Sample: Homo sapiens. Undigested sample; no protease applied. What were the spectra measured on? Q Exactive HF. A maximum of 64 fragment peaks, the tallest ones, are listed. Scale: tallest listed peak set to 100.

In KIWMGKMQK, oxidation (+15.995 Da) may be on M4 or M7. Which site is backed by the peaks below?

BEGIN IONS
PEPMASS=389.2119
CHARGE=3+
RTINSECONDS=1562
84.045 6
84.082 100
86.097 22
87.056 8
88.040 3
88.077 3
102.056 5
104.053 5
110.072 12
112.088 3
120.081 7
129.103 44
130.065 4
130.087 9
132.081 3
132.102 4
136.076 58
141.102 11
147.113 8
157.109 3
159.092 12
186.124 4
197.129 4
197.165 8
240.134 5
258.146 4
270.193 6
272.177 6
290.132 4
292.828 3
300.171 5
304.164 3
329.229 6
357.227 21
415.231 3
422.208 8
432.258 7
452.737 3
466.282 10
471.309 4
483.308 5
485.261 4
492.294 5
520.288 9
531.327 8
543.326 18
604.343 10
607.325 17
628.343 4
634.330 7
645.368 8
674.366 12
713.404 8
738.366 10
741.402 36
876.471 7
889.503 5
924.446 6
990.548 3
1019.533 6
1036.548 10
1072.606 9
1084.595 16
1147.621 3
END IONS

It sits on M7: KIWMGKM[Oxidation]QK. For y5^2+ at 304.164, y3 at 422.208 and y5 at 607.325, M7 gives a match and placement on M4 gives none.

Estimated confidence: 99%
Interpreted peaks: 84.045 imm. Q-17 | 84.082 imm. K-17 | 86.097 imm. L/I | 104.053 imm. M | 129.103 y1-18 | 130.087 y1-17 | 147.113 y1 | 159.092 imm. W | 258.146 y2-17 | 304.164 y5^2+ | 422.208 y3 | 543.326 y5-64 | 607.325 y5 | 674.366 y6-64 | 738.366 y6 | 924.446 y7
Another precursor seems to contribute: RLSYNVREK [z=3] - 270.193 b2 | 357.227 b3 | 432.258 y3 | 520.288 b4 | 531.327 y4 | 634.330 b5 | 645.368 y5 | 889.503 b7